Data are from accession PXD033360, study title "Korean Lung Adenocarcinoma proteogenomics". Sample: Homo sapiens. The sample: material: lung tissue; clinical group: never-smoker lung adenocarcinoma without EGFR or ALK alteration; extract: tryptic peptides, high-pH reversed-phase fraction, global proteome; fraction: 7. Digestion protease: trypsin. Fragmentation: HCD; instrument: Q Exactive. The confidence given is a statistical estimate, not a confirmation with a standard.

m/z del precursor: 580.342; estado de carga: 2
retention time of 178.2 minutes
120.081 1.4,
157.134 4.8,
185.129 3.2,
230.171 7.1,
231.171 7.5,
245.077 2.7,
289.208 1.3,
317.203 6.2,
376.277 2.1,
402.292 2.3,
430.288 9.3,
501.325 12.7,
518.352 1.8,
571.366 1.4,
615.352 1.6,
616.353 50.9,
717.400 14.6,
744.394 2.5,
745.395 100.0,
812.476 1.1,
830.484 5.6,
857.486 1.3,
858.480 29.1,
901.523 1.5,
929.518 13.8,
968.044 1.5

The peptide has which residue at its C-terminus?
V, that is, valine.

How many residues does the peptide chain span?
It contains 9 residues.

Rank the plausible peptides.
* (+229.16)-SLADELALV [0.99]

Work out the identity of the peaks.
157.13 is int. LA-CO, 185.13 is int. LA, 230.17 is whole tag, 231.17 is y2, 245.08 is int. DE, 289.21 is a1, 317.20 is b1, 402.29 is a2, 430.29 is b2, 501.33 is b3, 616.35 is b4, 717.40 is a5, 745.40 is b5, 830.48 is a6, 858.48 is b6, 901.52 is a7, 929.52 is b7